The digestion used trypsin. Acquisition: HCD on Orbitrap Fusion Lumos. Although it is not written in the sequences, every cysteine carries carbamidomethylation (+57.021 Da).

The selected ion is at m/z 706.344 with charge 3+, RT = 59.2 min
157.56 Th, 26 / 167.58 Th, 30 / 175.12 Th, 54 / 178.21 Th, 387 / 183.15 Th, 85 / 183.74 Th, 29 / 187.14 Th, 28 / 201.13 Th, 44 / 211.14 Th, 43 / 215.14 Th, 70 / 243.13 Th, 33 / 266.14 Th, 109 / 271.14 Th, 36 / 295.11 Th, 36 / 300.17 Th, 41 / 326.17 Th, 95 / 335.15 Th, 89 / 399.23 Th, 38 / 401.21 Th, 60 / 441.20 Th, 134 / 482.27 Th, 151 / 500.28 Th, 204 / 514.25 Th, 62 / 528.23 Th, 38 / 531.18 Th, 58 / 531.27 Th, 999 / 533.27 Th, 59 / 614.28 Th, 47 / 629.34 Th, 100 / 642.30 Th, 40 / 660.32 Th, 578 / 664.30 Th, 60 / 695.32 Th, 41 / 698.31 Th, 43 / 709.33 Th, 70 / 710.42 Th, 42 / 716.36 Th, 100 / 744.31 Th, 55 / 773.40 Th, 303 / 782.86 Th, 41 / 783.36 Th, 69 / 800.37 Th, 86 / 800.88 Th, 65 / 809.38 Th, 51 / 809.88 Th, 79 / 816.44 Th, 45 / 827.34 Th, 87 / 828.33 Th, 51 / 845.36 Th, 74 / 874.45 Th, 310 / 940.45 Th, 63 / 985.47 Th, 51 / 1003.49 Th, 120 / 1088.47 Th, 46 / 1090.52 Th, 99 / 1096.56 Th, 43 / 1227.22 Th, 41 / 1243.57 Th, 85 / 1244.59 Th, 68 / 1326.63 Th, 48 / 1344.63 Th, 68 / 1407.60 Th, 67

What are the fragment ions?
y1 = 175.12, y2 = 335.15, y4 = 531.27, y4++ = 266.14, y5 = 660.32, y6 = 773.40, y7 = 874.45, y8 = 1003.49, y9 = 1090.52, y12 = 1407.60, y14++ = 809.38, b2 = 300.17, b3 = 401.21, b4 = 500.28, b6 = 710.42, b9++ = 514.25, b11 = 1243.57, b12 = 1344.63, y5-H2O = 642.30, y8-H2O = 985.47, y14-H2O++ = 800.37, b4-H2O = 482.27, b12-H2O = 1326.63, b12-NH3++ = 664.30, int PI-CO = 183.15, int TL-CO = 187.14, int TV = 201.13, int PI = 211.14, int TL = 215.14, int LE = 243.13, int PID = 326.17, int PIDD = 441.20, int PIDDS = 528.23, y14++ iso1 = 809.88

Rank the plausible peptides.
GK[+114.0429]TVPIDDSSETLEPVCR
Reliability: confident
Other contenders: none

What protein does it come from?
Ubiquitin carboxyl-terminal hydrolase 16 (USP16, Q9Y5T5), residues 8 to 25.

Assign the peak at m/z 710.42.
m/z 710.42 is due to b6, that is, the first 6 residues (GKTVPI), charge 1+.

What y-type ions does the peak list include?
y1, y2, y4, y5, y6, y7, y8, y9, y12 and y14.

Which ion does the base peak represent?
m/z: 531.27 | Ion: y4 | Description: the last 4 residues (PVCR), charge 1+